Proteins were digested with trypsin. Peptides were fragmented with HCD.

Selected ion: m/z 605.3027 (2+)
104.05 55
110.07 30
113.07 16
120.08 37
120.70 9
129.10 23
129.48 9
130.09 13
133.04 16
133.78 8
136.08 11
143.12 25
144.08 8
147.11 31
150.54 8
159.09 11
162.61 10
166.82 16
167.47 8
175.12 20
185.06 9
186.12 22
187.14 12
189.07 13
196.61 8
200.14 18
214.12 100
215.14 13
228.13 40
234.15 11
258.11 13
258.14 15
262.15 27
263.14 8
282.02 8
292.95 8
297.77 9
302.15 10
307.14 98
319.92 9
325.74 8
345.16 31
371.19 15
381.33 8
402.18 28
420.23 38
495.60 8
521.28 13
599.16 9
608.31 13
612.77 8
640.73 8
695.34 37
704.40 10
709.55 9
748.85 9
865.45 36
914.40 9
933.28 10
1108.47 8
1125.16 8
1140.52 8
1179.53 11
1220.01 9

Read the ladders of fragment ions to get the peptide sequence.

With a charge of 2+, the precursor at m/z 605.3027 amounts to 1208.591 Da as a neutral molecule.

y ladder, read from the C-terminal end, beginning with water plus a proton (19.018):
y1 147.11: +128.09 = K
y2 307.14: +160.03 = C(+57.02)
y3 420.23: +113.09 = L/I
y4 521.28: +101.05 = T
y5 608.31: +87.03 = S
y6 695.34: +87.03 = S
y8 865.45: +170.11 = a mass that would fit A + V, or G + L/I
Last y ion to MH+: 344.15 = a gap of unknown composition

We read the b series from the N-terminus, starting from a proton (1.007):
b2 214.12: +213.11 = a mass that would fit G + R, or N + V
b3 345.16: +131.04 = M
b4 402.18: +57.02 = G

From b 402.18, y 695.34 and the neutral mass: 113.09 = L/I

Partial sequence: {213.11}MGLSSTLC[+57.0215]K. Mass does not tell L from I, so L stands for either.

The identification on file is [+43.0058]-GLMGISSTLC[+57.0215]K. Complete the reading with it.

The gap of 213.11 is [+43.0058]-GL, calculated 213.111.
Its calculated mass is 1208.589 Da, and the precursor gives 1208.591.

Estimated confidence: 99%
What each peak is: 214.12 b2; 307.14 y2; 104.05 immonium M; 420.23 y3; 695.34 y6; 865.45 y8; 345.16 b3; 147.11 y1; 402.18 b4; 129.10 y1-H2O; 186.12 a2; 133.04 immonium C(cam); 258.14 int. GIS; 608.31 y5; 521.28 y4; 215.14 int. TL; 189.07 int. MG; 130.09 y1-NH3; 187.14 int. TL-CO; 302.15 int. LMG